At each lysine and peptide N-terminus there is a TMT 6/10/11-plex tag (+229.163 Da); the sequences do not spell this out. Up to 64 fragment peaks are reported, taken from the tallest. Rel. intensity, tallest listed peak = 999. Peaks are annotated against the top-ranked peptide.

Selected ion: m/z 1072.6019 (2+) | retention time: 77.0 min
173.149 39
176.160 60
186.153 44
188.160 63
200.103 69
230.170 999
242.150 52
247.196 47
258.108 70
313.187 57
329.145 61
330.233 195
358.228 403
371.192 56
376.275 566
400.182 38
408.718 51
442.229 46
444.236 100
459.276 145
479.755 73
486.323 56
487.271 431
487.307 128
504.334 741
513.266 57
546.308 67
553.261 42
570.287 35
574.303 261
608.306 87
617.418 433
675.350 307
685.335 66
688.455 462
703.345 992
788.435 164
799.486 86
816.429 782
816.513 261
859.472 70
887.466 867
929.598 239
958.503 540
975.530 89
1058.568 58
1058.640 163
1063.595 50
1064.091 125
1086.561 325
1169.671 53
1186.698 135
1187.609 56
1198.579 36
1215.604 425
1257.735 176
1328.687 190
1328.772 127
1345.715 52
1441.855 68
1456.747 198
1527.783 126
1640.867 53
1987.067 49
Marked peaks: 200.103: internal AQ | 230.170: whole tag | 242.150: internal LQ | 258.108: internal QE | 313.187: internal LQA | 329.145: internal AQE | 330.233: a1 | 358.228: b1 | 371.192: internal QEL | 376.275: y1 | 400.182: internal AAQE | 442.229: internal AQEL | 459.276: a2 | 486.323: y2-H2O | 487.271: b2 | 487.307: y2-NH3 | 504.334: y2 | 546.308: a3 | 574.303: b3 | 617.418: y3 | 675.350: a4 | 685.335: b4-H2O | 688.455: y4 | 703.345: b4 | 788.435: a5 | 799.486: y5-NH3 | 816.429: b5 | 816.513: y5 | 859.472: a6 | 887.466: b6 | 929.598: y6 | 958.503: b7 | 1058.568: a8 | 1058.640: y7 | 1063.595: prec-H2O^2 | 1064.091: prec-NH3^2 | 1086.561: b8 | 1169.671: y8-NH3 | 1186.698: y8 | 1187.609: a9 | 1198.579: b9-NH3 | 1215.604: b9 | 1257.735: y9 | 1328.687: b10 | 1328.772: y10 | 1441.855: y11 | 1456.747: b11 | 1527.783: b12 | 1640.867: b13
Potential peptides: {"QESELAAQELQAIQK": 0.99}
Formula: C87[13C]8H160N22[15N]2O31
Theoretical neutral mass: 2143.1890 Da
Precursor error: +0.1 ppm
Share of listed intensity explained: 93%
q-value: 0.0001
Protein match: Uncharacterized protein CG45076 (CG45076, C0HK92)
Residues: 550-564
Organism: Drosophila melanogaster
Precursor neutral mass: 2143.189 Da
Residues the ladder does not order: none

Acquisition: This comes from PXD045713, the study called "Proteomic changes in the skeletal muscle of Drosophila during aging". The sample analysed here came from Drosophila melanogaster. Enzymatic digestion was performed using trypsin. Mass spectrometer Orbitrap Fusion, fragmentation HCD.